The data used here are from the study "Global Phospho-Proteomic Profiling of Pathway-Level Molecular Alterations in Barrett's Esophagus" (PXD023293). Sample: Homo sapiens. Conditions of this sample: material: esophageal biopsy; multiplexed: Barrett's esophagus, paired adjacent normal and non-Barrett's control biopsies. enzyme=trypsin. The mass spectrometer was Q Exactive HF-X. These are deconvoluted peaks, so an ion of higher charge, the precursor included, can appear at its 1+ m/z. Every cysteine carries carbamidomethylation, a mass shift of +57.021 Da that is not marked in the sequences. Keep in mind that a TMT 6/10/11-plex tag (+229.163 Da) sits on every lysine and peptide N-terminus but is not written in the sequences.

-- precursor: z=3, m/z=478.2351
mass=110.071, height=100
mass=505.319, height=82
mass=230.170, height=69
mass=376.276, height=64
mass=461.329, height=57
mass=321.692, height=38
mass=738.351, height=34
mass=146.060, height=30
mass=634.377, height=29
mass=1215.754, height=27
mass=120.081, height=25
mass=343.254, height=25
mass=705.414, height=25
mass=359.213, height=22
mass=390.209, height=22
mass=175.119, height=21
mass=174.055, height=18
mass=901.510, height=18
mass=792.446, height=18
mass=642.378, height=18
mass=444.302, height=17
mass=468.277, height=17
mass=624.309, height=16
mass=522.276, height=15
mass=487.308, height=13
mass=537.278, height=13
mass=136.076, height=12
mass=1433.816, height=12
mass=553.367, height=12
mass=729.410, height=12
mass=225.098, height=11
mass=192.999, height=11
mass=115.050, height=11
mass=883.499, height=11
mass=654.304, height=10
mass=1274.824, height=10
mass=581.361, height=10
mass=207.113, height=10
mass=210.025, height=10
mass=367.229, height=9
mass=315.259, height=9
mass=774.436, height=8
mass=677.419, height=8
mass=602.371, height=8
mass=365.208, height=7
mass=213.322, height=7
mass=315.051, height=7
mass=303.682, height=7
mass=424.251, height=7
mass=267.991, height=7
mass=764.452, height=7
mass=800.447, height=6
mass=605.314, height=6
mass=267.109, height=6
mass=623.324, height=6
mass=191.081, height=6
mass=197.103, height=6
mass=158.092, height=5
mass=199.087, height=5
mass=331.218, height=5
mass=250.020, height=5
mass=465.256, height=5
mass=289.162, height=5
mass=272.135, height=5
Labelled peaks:
y1+ 175.119
y2+ 289.162
y3+ 390.209
y4+ 537.278
y5+ 624.309
b1+ 359.213
b2+ 522.276
b3+ 623.324
b4+ 738.351
y1-NH3+ 158.092
y2-NH3+ 272.135
b3-H2O+ 605.314
a1+ 331.218
immonium F 120.081
immonium Y 136.076
tag ion 230.170
Assignment: EYTDASFTNR (secure)
PTMs: only the fixed ones
Calculated mass: 1431.6833 Da
Cleavages seen: 9 of 9
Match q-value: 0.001
Protein match: Ceruloplasmin (CP, P00450)
Position in protein: 427-436
Taxon: Homo sapiens
Neutral mass: 1431.683 Da
Residues the ladder does not order: none